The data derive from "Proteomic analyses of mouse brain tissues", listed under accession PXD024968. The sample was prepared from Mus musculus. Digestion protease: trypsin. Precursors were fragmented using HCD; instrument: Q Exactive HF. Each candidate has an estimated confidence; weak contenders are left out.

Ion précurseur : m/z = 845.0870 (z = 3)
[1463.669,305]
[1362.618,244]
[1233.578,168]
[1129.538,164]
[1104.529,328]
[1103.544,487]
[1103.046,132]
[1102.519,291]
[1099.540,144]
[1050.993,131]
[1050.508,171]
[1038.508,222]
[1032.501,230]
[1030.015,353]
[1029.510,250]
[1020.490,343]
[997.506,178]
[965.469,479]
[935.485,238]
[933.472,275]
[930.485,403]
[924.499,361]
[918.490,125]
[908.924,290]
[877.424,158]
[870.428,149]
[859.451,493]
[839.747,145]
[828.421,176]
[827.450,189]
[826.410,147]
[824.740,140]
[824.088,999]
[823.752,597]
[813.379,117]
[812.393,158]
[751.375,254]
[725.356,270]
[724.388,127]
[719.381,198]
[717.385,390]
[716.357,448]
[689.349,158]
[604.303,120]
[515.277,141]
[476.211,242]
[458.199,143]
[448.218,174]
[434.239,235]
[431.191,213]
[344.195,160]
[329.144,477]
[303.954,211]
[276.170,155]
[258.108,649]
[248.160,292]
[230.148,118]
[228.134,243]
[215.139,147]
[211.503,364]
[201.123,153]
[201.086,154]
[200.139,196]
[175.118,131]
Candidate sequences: {"AGEAFKLEADVSGRPPPTM[Oxidation]EWTK": "fairly high, 90%"}
Modified residues: oxidation on M19; Formula: C112H173N29O36S; Calculated mass: 2532.2319 Da; Error: +2.9 ppm; Cleavages seen: 9 of 22; Organism: Mus musculus; Observed mass: 2532.239 Da; Residues whose order the peaks leave open: A1-E3, E8-D10, V11-R14, P15-E20, T22-K23
Matched peaks: 248.160 -> y2 +TK, 434.239 -> y3 +W, 1102.519 -> y9, 751.375 -> y13++, 908.924 -> y16++ +EAD, 965.469 -> y17++ +L, 1029.510 -> y18++ +K, 1103.046 -> y19++ +F, 258.108 -> b3 +AGE, 329.144 -> b4 +A, 476.211 -> b5 +F, 604.303 -> b6 +K, 717.385 -> b7 +L, 1032.501 -> b10 +EAD, 716.357 -> b14++, 1050.508 -> b20++, 230.148 -> y2-H2O, 933.472 -> y17-CH4SO++, 458.199 -> b5-H2O, 828.421 -> b8-H2O, 448.218 -> a5, 823.752 -> prec-CH4SO+++, 824.088 -> prec-CH4SO+++ isotope, 1030.015 -> y18++ isotope